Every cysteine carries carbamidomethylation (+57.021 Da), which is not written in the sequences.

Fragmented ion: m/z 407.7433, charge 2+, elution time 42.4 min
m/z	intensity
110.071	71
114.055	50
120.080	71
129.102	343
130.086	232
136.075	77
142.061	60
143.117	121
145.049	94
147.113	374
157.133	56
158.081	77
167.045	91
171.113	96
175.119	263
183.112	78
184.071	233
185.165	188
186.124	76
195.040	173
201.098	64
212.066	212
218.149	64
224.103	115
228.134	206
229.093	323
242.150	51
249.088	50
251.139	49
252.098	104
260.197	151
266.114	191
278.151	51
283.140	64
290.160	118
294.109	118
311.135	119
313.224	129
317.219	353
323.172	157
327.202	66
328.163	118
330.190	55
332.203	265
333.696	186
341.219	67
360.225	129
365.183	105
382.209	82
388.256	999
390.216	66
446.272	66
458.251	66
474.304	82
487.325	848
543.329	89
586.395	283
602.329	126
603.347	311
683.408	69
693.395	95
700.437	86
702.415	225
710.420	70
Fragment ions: 388.256 -> y4 | 487.325 -> y5 | 147.113 -> y1 | 317.219 -> y3 | 129.102 -> y1-18 | 229.093 -> b2 | 586.395 -> y6 | 130.086 -> y1-17 | 212.066 -> b2-17 | 228.134 -> internal-VAG | 260.197 -> y2 | 143.117 -> internal-VA-28 | 311.135 -> b3-17 | 328.163 -> b3 | 171.113 -> internal-VA | 700.437 -> y7 | 683.408 -> y7-17 | 341.219 -> internal-VAGL | 327.202 -> internal-VVAG | 201.098 -> a2 | 242.150 -> internal-AGL
Possible sequences:
- NNVVAGLK - 0.99
Calculated mass: 813.4709 Da | Precursor mass error: +1.5 ppm | Bond coverage: 7 of 7 | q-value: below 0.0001 | Protein match: Phosphate import ATP-binding protein PstB 1 (pstB1, P9WQL1) | Precursor neutral mass: 813.472 Da | Residues whose order the peaks leave open: none

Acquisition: Sample: Mycobacterium tuberculosis H37Rv. Proteins were digested with trypsin. Data were collected on Orbitrap Eclipse.